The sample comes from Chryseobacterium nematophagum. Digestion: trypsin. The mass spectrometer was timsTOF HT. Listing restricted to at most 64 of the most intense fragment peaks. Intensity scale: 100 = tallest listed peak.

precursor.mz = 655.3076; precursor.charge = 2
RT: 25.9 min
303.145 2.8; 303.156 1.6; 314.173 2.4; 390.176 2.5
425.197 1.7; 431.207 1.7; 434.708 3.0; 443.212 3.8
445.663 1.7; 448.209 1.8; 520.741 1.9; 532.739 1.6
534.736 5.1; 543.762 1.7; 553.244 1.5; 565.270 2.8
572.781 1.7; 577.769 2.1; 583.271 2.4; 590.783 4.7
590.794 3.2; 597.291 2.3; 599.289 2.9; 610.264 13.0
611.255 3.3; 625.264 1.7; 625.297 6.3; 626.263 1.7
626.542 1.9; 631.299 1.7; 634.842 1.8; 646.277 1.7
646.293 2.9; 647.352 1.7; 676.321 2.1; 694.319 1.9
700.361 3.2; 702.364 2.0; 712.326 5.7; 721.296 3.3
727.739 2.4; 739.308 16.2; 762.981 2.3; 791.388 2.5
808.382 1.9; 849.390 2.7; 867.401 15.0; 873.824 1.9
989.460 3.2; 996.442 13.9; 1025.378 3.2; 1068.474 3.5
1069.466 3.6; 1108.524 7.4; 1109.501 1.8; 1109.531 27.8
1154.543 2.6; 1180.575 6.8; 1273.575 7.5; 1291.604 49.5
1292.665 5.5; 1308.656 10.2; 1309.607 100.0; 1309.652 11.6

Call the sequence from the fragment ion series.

The uncharged mass of the precursor at m/z 655.3076 (2+) is 1308.601 Da.

y series, read from the C-terminus, starting from water plus a proton (19.018):
y2 303.145: +284.127 = a gap (could be F + H, in either order)
y3 390.176: +87.031 = S
y4 553.244: +163.068 = Y
y5 610.264: +57.020 = G
y6 739.308: +129.044 = E
y7 867.401: +128.093 = K
y8 996.442: +129.041 = E
y9 1109.531: +113.089 = L/I
y10 1180.575: +71.044 = A
Delta (MH+ - last y): 129.03 = E

For the b series, read from the N-terminus and start from a proton (1.007):
b? 314.173: +313.166 = a stretch that the mass alone does not identify
b? 443.212: +129.039 = E
b? 700.361: +257.149 = a gap (could be E + K, or R + T, in either order)
b? 1154.543: +454.182 = a stretch that the mass alone does not identify
From the last b ion up to MH+ less water: 137.05 = H

Given the precursor mass, the b ion at 1154.543 and the y ion at 303.145 break bonds that are 147.07 apart: F

EALEKEGYSFH is the matched peptide, and its calculated mass is 1308.599 Da. Caveat: nothing in these steps tells L from I.

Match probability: 0.99
Assignments: 303.15 is y2+ | 314.17 is b3+ | 390.18 is y3+ | 425.20 is b4-H2O+ | 443.21 is b4+ | 553.24 is y4+ | 577.77 is b10++ | 590.78 is y10++ | 610.26 is y5+ | 646.29 is p-H2O++ | 700.36 is b6+ | 721.30 is y6-H2O+ | 739.31 is y6+ | 849.39 is y7-H2O+ | 867.40 is y7+ | 989.46 is b9-H2O+ | 996.44 is y8+ | 1109.53 is y9+ | 1154.54 is b10+ | 1180.58 is y10+ | 1309.61 is p+